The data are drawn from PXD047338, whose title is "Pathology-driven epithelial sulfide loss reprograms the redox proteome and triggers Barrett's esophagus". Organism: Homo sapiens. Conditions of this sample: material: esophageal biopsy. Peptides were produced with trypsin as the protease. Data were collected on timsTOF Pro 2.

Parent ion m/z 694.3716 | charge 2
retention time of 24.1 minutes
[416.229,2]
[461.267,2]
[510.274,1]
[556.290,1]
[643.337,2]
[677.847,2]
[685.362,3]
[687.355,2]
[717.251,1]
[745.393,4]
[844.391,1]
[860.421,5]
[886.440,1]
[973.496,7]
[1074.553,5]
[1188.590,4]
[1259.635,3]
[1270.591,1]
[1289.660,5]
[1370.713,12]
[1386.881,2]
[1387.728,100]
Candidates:
  KANTLDNQLTNR: 0.99
Modifications: none
Formula: C56H98N20O21
Theoretical neutral mass: 1386.7215 Da
Mass error: +5.1 ppm
Share of listed intensity explained: 80%
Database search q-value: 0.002
From protein: Sciellin (SCEL, O95171)
Location: 109-120
Protein's organism: Homo sapiens
Measured neutral mass: 1386.729 Da
Specificity: one end was not made by the enzyme
Stretches of unproven order: N7-R12
Fragment matches: 643.337 [b6+]; 685.362 [precursor-H2O++]; 745.393 [y6+]; 860.421 [y7+]; 973.496 [y8+]; 1074.553 [y9+]; 1188.590 [y10+]; 1259.635 [y11+]; 1387.728 [precursor+]